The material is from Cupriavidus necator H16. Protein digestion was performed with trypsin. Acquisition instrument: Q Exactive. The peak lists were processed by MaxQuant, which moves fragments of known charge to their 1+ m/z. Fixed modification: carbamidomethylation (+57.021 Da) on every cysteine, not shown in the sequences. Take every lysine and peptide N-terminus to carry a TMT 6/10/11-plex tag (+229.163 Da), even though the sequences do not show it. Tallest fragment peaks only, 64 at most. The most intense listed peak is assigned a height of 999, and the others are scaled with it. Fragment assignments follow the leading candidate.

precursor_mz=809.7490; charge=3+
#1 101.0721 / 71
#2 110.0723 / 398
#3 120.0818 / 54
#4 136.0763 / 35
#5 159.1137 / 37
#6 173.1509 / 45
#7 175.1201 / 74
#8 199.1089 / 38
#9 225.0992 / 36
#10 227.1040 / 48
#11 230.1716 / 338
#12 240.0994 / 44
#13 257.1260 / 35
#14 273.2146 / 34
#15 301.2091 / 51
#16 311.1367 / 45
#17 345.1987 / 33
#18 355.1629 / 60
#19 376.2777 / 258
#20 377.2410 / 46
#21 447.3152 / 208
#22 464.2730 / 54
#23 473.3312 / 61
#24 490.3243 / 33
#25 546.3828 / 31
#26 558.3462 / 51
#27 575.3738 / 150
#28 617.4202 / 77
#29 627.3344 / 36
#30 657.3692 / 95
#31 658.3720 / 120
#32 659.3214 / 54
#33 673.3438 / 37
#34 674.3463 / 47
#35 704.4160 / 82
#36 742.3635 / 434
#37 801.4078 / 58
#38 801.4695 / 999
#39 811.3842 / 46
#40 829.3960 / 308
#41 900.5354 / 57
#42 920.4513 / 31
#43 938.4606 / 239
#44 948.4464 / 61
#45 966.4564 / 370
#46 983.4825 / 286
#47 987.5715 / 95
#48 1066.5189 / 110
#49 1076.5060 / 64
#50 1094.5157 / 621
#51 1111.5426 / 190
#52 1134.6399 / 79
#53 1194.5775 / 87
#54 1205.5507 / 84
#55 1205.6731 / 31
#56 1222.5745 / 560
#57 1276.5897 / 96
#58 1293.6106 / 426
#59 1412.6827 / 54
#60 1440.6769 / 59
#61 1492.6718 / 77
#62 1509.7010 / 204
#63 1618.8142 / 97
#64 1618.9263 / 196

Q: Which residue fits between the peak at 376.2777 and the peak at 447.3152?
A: Taking the difference yields 71.0375, in agreement with alanine (A), residue mass 71.0371.

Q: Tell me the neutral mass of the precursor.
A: M = (m/z − 1.00728) × 3 = 2426.225 Da.

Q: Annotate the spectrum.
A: 101.0721 is imm(Q) | 110.0723 is imm(H) | 120.0818 is imm(F) | 136.0763 is imm(Y) | 199.1089 is int PE-CO | 225.0992 is int SH | 227.1040 is int PE | 230.1716 is whole tag | 257.1260 is int QQ | 273.2146 is a_1 | 301.2091 is b_1 | 355.1629 is int PEQ | 376.2777 is y_1 | 447.3152 is y_2 | 464.2730 is b_2 | 558.3462 is y_3-NH3 | 575.3738 is y_3 | 627.3344 is b_3 | 658.3720 is y_10-H2O^2 | 704.4160 is y_4 | 742.3635 is b_4 | 801.4695 is y_5 | 811.3842 is b_5-H2O | 829.3960 is b_5 | 900.5354 is y_6 | 938.4606 is a_6 | 948.4464 is b_6-H2O | 966.4564 is b_6 | 987.5715 is y_7 | 1066.5189 is a_7 | 1076.5060 is b_7-H2O | 1094.5157 is b_7 | 1134.6399 is y_8 | 1194.5775 is a_8 | 1205.5507 is b_8-NH3 | 1205.6731 is y_9 | 1222.5745 is b_8 | 1276.5897 is b_9-NH3 | 1293.6106 is b_9 | 1412.6827 is a_10 | 1440.6769 is b_10 | 1509.7010 is b_11-H2O

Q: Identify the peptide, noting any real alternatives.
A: AYYDSHQQAFSVPEQAK
Reliability: 99%
Close rivals: none

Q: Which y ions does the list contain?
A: y1, y2, y3, y4, y5, y6, y7, y8 and y9.

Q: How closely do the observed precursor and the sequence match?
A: Theoretical m/z 809.7497; mass error -0.8 ppm.